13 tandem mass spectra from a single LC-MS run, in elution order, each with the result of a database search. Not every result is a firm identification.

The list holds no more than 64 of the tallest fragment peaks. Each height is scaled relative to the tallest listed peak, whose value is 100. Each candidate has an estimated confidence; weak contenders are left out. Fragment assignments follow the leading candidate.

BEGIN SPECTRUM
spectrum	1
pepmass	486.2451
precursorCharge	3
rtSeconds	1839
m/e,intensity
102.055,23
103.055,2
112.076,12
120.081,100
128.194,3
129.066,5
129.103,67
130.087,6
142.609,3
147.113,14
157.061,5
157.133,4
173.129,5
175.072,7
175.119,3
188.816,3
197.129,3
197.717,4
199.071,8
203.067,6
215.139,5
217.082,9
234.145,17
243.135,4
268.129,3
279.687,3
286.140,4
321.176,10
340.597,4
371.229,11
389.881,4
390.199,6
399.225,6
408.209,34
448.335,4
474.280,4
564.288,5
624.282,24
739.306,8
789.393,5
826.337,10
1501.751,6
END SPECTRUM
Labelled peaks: {"imm F": 120.08, "y1-H2O": 129.10, "y4": 408.21, "y6": 624.28, "imm E": 102.06, "y2": 234.15, "y1": 147.11, "b3": 371.23, "y8": 826.34, "y3": 321.18, "internal SE": 217.08, "y7": 739.31, "internal SE-H2O": 199.07, "internal SS": 175.07, "y4-H2O": 390.20, "internal SD": 203.07, "y1-NH3": 130.09, "internal SS-H2O": 157.06, "internal EL-CO": 215.14, "internal EL": 243.14}
Match: LKELFSDSESSSK
P(correct): 0.99
Mass error: +2.9 ppm

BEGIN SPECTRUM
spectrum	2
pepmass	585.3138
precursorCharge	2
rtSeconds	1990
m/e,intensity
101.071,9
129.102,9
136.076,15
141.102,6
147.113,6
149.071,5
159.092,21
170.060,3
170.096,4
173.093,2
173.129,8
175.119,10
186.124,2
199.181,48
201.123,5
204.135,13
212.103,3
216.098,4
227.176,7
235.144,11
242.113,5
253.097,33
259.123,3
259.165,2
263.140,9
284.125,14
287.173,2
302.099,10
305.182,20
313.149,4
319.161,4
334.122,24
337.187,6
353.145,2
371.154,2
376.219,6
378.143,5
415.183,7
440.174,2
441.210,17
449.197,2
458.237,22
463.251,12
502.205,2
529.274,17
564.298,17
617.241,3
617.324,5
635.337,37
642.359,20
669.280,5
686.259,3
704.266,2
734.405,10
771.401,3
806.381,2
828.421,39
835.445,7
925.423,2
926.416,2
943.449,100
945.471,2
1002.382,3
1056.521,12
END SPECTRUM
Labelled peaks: {"y9": 943.45, "a2": 199.18, "y8": 828.42, "y4": 458.24, "y6": 642.36, "y4-NH3": 441.21, "y5": 529.27, "internal PGE": 284.13, "y1": 175.12, "internal DGE": 302.10, "internal IDGE": 415.18, "b2": 227.18, "y7": 771.40, "y9-NH3": 926.42}
Match: IIDGEIAPGER
P(correct): 0.99
Mass error: +3.6 ppm

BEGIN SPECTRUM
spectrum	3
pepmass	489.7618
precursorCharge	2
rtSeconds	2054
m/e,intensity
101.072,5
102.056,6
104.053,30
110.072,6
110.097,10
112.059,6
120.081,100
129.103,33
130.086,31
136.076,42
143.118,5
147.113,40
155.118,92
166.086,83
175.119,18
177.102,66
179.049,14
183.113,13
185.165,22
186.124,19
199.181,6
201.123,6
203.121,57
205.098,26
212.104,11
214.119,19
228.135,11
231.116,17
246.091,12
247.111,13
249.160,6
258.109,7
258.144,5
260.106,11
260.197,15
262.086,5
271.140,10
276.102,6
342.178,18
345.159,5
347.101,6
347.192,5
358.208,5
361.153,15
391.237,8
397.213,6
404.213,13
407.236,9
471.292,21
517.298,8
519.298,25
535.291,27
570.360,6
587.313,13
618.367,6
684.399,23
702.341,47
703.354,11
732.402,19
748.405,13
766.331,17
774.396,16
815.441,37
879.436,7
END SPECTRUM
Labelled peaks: {"y1": 147.11, "y8-CH4SO": 815.44, "y1-H2O": 129.10, "y1-NH3": 130.09, "imm M": 104.05, "y5": 519.30, "y7": 732.40, "y2": 260.20, "b3": 361.15, "b2-CH4SO": 183.11, "b2": 247.11, "y3": 391.24, "y8": 879.44, "y6": 618.37}
Match: VM(+15.99)NVGAMIK
P(correct): 0.95
Mass error: +5.3 ppm

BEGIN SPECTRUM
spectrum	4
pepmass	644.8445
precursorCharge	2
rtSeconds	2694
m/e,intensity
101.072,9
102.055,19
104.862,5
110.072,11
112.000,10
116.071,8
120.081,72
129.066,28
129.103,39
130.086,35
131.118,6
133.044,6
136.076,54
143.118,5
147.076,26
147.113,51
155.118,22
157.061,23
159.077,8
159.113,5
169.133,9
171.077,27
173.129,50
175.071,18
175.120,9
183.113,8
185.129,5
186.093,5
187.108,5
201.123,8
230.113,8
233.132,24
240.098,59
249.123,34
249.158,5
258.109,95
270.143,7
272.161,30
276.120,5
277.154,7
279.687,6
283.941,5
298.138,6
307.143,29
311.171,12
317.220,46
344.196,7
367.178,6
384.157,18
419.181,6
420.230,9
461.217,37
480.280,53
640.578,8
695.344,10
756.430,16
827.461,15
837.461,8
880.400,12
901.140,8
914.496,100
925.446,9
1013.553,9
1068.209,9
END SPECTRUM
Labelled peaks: {"y8": 914.50, "b3-H2O": 258.11, "imm Y": 136.08, "y4": 480.28, "y1": 147.11, "internal TV-CO": 173.13, "y3": 317.22, "y1-H2O": 129.10, "y1-NH3": 130.09, "internal SAL": 272.16, "a2": 147.08, "b2-H2O": 157.06, "internal YYG": 384.16, "b2": 175.07, "y6": 756.43, "y7": 827.46, "y9": 1013.55, "internal TV": 201.12, "internal TV-H2O": 183.11, "internal SA": 159.08, "internal LY": 277.15, "b3": 276.12, "internal VS": 187.11, "internal LY-CO": 249.16, "internal AL": 185.13, "internal VS-CO": 159.11}
Match: SSTVSALYYGLK
P(correct): 0.75
Also possible: SSTVSAIYYGLK (confidence 0.25)
I/L variants: identical fragment masses.

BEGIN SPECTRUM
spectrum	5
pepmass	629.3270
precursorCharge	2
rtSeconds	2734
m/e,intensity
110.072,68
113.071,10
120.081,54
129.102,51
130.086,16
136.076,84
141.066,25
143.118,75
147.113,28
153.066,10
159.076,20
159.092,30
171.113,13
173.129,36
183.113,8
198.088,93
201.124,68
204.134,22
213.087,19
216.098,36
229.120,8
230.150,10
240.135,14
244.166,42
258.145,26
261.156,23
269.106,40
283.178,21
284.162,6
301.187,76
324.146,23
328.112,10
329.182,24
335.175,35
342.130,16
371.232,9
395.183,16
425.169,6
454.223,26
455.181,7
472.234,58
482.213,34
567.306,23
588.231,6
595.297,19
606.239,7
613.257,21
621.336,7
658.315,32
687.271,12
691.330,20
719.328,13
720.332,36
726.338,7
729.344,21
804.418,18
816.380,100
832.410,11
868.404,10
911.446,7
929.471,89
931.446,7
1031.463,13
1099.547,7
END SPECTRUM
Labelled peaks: {"y7": 816.38, "b3-H2O": 198.09, "y8": 929.47, "a4": 301.19, "imm H": 110.07, "y4": 472.23, "y1-H2O": 129.10, "b3": 216.10, "y3": 335.18, "internal SAWH": 482.21, "y5": 658.32, "imm W": 159.09, "y1": 147.11, "y4-H2O": 454.22, "internal SGI": 258.15, "b2-H2O": 141.07, "b4": 329.18, "y2": 204.13, "y6": 729.34, "b2": 159.08, "internal AWH": 395.18, "y1-NH3": 130.09, "internal SGI-H2O": 240.14, "internal SGIL": 371.23}
Match: ASGILSAWHMGK
P(correct): 0.99
Mass error: +4.7 ppm

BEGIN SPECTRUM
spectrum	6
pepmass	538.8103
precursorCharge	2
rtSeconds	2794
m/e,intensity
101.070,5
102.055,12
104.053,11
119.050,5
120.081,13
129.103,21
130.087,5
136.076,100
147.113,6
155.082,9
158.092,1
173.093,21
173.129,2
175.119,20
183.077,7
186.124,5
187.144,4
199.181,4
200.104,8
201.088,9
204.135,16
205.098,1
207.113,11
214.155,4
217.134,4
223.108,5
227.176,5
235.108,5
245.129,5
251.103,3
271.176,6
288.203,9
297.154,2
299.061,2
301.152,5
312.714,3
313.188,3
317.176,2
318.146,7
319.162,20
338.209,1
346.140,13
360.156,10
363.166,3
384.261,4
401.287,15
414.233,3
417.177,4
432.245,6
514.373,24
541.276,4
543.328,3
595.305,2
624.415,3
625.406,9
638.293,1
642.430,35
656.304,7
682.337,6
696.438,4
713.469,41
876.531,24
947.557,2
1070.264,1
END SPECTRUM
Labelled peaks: {"imm Y": 136.08, "y6": 713.47, "y5": 642.43, "y4": 514.37, "y7": 876.53, "a2": 173.09, "y1": 175.12, "y3": 401.29, "b3-H2O": 346.14, "a1": 102.06, "internal AY-CO": 207.11, "y2": 288.20, "y5-NH3": 625.41, "b2": 201.09, "internal AQ": 200.10, "b2-H2O": 183.08, "y2-NH3": 271.18, "internal IL": 227.18, "imm Q": 101.07, "internal AY": 235.11, "internal IL-CO": 199.18, "y3-NH3": 384.26, "y6-NH3": 696.44, "b4-H2O": 417.18, "internal YAQ": 363.17, "internal AQI": 313.19, "y1-NH3": 158.09}
Match: EAYAQILLR
P(correct): 0.99
Mass error: +3.2 ppm

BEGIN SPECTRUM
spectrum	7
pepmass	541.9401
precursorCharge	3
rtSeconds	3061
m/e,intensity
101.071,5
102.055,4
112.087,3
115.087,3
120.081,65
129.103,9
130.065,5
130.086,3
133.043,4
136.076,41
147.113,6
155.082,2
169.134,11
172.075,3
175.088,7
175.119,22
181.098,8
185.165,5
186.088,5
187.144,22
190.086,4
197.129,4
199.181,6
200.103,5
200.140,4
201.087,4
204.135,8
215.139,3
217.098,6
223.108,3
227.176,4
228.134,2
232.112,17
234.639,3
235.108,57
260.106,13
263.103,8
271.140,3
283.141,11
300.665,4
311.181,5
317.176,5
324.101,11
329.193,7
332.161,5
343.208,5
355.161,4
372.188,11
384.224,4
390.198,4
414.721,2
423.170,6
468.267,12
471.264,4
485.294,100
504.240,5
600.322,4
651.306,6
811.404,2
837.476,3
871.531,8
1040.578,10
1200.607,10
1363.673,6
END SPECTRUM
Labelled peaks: {"imm F": 120.08, "y4-H2O": 372.19, "y1-H2O": 129.10, "y2": 204.14, "y1": 147.11, "y6": 651.31, "a2": 199.18, "y5": 504.24, "imm E": 102.06, "b2": 227.18, "y4": 390.20, "y1-NH3": 130.09}
Match: LIENAGVEFFNGEGK
P(correct): 0.90
Mass error: +2.7 ppm
Likely also present: DFYC(+57.02)VILDDPGRR [z=3] - y1 175.12, b2 263.10, y4 485.29, y5 600.32, y9 1040.58, y10 1200.61, y11 1363.67

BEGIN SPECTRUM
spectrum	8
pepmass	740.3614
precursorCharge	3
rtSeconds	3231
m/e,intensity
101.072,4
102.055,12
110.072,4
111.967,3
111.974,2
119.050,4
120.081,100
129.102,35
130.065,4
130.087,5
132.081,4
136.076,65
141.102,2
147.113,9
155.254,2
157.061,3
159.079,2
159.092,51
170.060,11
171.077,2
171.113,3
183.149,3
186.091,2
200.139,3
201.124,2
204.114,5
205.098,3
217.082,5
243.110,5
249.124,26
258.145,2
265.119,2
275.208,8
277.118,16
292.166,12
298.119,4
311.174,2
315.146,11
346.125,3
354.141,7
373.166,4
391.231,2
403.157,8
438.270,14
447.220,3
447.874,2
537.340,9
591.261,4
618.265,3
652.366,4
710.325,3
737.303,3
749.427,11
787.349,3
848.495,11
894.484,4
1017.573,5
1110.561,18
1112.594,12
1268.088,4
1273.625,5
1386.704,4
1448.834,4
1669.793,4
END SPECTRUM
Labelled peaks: {"imm F": 120.08, "imm Y": 136.08, "imm W": 159.09, "y1-H2O": 129.10, "a2": 249.12, "y9": 1110.56, "b2": 277.12, "y3": 438.27, "internal YK": 292.17, "imm E": 102.06, "internal WQ": 315.15, "y1": 147.11, "y4": 537.34, "y2": 275.21, "y10": 1273.63, "y1-NH3": 130.09, "internal QN": 243.11, "internal SE": 217.08, "imm Q": 101.07, "b4": 591.26, "y7": 894.48, "y11": 1386.70, "y5": 652.37, "internal SEE": 346.13, "internal VYK": 391.23}
Match: FEWQQNLYSEELDVYKK
P(correct): 0.99
Mass error: +1.9 ppm

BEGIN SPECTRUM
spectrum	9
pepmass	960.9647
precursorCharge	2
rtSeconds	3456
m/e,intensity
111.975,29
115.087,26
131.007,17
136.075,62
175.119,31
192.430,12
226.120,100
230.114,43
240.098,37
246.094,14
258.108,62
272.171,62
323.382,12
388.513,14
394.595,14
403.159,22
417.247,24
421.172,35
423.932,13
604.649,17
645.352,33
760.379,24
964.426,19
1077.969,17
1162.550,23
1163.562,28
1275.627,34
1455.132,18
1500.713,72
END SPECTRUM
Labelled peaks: {"internal PQ": 226.12, "b2": 258.11, "imm Y": 136.08, "a2": 230.11, "b2-H2O": 240.10, "b3": 421.17, "y11": 1275.63, "y5": 645.35, "y1": 175.12, "y10 M+1": 1163.56, "y6": 760.38, "y3": 417.25, "y10": 1162.55, "b3-H2O": 403.16}
Match: QEYPQLSLSDDLDIER
P(correct): 0.99
Mass error: +1.9 ppm

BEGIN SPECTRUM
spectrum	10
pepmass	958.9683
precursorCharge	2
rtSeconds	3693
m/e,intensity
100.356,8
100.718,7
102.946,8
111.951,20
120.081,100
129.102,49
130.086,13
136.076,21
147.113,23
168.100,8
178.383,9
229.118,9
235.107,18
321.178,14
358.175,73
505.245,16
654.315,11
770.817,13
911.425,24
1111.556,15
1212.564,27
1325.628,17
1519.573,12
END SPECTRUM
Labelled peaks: {"imm F": 120.08, "b3": 358.18, "y1-H2O": 129.10, "y11": 1212.56, "y1": 147.11, "internal FS": 235.11, "b4": 505.25, "y3": 321.18, "y1-NH3": 130.09, "y6": 654.32}
Match: (-17.03)-QFVFSITAEKEGFESSK
P(correct): 0.90
Mass error: +0.9 ppm

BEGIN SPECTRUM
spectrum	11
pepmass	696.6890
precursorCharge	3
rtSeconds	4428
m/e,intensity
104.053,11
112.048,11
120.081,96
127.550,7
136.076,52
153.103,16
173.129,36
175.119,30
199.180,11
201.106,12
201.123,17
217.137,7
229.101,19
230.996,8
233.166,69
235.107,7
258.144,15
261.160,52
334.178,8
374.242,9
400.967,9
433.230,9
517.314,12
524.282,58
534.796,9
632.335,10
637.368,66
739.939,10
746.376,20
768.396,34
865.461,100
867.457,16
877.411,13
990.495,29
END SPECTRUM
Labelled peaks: {"y7": 865.46, "imm F": 120.08, "a2": 233.17, "y5": 637.37, "y4": 524.28, "b2": 261.16, "imm Y": 136.08, "y1": 175.12, "internal PM": 229.10, "internal PM-CO": 201.11, "imm M": 104.05, "y7^2+": 433.23, "b3": 374.24, "internal AY": 235.11}
Match: FLLLDAYSEGNPMITTFR
P(correct): 0.90
Mass error: +2.6 ppm

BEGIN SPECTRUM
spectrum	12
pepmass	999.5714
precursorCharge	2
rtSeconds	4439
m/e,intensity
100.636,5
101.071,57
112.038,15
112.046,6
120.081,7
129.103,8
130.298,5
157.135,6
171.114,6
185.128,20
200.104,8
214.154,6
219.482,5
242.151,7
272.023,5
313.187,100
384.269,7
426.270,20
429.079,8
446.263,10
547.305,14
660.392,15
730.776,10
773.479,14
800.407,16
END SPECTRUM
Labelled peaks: {"b3": 313.19, "imm Q": 101.07, "b2": 185.13, "b4": 426.27, "y6": 660.39, "y5": 547.31, "y7": 773.48, "y4": 446.26, "y1-H2O": 129.10, "internal AQ": 200.10, "internal QL": 242.15, "internal AV": 171.11, "a2": 157.14, "internal QL-CO": 214.15}
Match: LAQLLNADC(+57.02)LIILTAVEK
P(correct): 0.90
Mass error: +2.6 ppm

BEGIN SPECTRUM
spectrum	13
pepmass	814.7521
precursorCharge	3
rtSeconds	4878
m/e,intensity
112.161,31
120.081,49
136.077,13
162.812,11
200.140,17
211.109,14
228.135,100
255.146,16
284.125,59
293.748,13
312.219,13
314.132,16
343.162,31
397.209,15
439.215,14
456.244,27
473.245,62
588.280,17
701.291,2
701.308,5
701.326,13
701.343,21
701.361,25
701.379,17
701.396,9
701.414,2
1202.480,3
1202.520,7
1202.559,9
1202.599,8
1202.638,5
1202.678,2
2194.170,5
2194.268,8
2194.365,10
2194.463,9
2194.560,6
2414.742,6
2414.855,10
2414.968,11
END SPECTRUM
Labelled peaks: {"b2": 228.14, "y4": 473.25, "internal PGE": 284.13, "imm F": 120.08, "b3": 343.16, "b4": 456.24, "y6": 701.36, "y5": 588.28, "a2": 200.14, "y2-NH3": 255.15, "internal PGEI": 397.21, "b2-NH3": 211.11, "b4-NH3": 439.22, "y11": 1202.60}
Match: NLDILQPGEIFGEMAILDNSPR
P(correct): 0.90
Mass error: +3.4 ppm

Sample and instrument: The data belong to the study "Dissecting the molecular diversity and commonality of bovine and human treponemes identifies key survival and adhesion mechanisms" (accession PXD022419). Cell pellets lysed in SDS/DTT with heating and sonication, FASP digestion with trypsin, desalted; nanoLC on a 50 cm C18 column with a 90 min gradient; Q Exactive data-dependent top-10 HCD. Sample details: organism: Treponema pedis; material: cell pellet. Protein cleavage by trypsin. Acquisition was done on Q Exactive.